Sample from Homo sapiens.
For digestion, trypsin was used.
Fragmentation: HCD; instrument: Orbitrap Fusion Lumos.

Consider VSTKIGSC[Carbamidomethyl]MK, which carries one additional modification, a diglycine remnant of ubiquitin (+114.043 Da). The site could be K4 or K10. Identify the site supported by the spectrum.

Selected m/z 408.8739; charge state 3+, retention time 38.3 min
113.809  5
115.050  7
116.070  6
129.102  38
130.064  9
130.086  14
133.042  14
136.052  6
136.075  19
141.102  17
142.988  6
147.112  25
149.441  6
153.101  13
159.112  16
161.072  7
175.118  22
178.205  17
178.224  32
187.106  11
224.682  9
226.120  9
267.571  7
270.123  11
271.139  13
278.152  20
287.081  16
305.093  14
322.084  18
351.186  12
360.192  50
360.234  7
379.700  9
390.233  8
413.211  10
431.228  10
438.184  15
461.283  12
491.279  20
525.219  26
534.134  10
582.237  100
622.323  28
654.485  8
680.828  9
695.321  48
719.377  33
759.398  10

The site is K4, and the peptide is written VSTK[GG]IGSC[Carbamidomethyl]MK. The ion evidence from y4 at 525.219, y5 at 582.237 and y6 at 695.321 matches a modified K4 and not a modification on K10.

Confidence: firm
Annotated peaks:
m/z 582.237: y5
m/z 695.321: y6
m/z 129.102: y1-H2O
m/z 525.219: y4
m/z 147.112: y1
m/z 278.152: y2
m/z 159.112: a2
m/z 287.081: GSC[Carbamidomethyl]-H2O internal
m/z 438.184: y3
m/z 133.042: immonium C(cam)
m/z 130.086: y1-NH3
m/z 305.093: GSC[Carbamidomethyl] internal
m/z 187.106: b2
m/z 431.228: STK[GG] internal
m/z 413.211: STK[GG]-H2O internal